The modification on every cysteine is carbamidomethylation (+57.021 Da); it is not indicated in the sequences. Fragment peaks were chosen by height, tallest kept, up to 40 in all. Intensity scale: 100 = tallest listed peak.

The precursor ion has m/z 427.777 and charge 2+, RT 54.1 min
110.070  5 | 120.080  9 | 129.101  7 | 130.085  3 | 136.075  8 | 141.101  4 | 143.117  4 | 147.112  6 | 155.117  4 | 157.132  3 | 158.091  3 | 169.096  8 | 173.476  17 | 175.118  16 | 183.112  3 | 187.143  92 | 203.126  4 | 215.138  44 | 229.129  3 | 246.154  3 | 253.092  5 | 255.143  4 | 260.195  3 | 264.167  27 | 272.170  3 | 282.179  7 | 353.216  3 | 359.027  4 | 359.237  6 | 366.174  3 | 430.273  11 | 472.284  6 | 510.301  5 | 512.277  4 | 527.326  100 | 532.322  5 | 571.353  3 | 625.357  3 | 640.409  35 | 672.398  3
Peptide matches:
- TIIPAIAR (0.99)
Mods: none
Elemental formula: C39H71N11O10
Matched intensity: 75%
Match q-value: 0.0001
Precursor neutral mass: 853.539 Da
Order not fixed by the main ion series: T1-I2
Assignments: 141.101 is internal PA-CO, 158.091 is y1-NH3, 169.096 is internal PA, 175.118 is y1, 187.143 is a2, 215.138 is b2, 229.129 is y2-NH3, 246.154 is y2, 264.167 is y5++, 282.179 is internal IPA, 353.216 is internal PAIA, 359.237 is y3, 430.273 is y4, 510.301 is y5-NH3, 527.326 is y5, 640.409 is y6

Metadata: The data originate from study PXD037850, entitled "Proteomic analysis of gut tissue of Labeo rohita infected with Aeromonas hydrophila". Source organism: Labeo rohita. Experimental condition: material: intestine tissue; treatment: vehicle (PBS injection); time: 48 hours post infection. The peptides result from digestion with trypsin. Instrument: Orbitrap Fusion, HCD.